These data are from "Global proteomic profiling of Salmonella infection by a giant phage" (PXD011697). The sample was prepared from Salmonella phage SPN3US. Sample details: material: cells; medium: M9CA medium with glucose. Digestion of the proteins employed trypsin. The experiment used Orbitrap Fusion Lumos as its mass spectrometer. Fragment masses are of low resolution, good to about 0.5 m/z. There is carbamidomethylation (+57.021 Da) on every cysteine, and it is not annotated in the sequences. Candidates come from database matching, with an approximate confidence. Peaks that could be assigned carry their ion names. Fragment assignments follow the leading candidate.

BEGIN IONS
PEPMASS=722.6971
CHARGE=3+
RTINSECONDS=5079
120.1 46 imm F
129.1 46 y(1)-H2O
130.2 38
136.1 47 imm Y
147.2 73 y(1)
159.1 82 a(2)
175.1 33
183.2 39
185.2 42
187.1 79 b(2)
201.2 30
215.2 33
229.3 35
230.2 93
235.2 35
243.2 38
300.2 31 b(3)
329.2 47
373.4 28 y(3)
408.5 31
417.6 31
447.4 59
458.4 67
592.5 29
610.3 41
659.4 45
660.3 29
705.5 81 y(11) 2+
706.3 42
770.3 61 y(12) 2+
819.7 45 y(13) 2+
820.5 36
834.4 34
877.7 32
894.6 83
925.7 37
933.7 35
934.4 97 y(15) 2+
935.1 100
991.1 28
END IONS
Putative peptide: DAINN[Deamidated]VETYFEQRPDLLK
Posterior probability: 35%
Next best: DAIN[Deamidated]NVETYFEQRPDLLK - 30%; DAINNVETYFEQ[Deamidated]RPDLLK - 20%